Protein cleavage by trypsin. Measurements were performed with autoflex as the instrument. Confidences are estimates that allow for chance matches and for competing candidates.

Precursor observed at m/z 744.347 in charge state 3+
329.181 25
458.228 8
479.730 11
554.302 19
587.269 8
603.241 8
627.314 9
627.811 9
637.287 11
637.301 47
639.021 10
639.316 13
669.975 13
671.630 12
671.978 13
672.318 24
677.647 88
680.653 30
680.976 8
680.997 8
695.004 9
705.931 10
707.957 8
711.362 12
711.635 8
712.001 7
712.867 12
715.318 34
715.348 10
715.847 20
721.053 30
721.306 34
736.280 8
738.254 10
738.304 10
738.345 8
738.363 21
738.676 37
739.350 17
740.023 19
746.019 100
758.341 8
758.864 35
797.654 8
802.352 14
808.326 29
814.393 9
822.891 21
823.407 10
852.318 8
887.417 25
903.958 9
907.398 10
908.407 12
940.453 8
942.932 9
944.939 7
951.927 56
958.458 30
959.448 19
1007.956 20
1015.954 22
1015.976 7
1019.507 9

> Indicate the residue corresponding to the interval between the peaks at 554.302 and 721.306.
Observed 167.004, residue mass 166.998, matched to serine (S) with phosphorylation.

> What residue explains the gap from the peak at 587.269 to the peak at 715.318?
Observed difference: 128.049. Matching residue: glutamine (Q). Residue mass: 128.059.

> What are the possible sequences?
SLQEEQSRPPTAVSS[+79.9663]PGGPAR (fairly high) or SLQEEQSRPPTAVS[+79.9663]SPGGPAR (very low)

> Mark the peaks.
329.181,b3
458.228,b4
479.730,b8^2
554.302,y6
587.269,b5
627.314,b11^2
627.811,b11^2 iso1
637.301,y13^2
677.647,y19^3
715.318,b6
715.348,y14^2
721.306,y7
738.345,prec-H2O^3
738.676,prec-NH3^3
758.864,y15^2
802.352,b7
808.326,y8
814.393,y16-NH3^2
822.891,y16^2
887.417,y17^2
907.398,y9
940.453,b8-H2O
942.932,y18-H2O^2
944.939,b18^2
951.927,y18^2
958.458,b8
1015.976,y19^2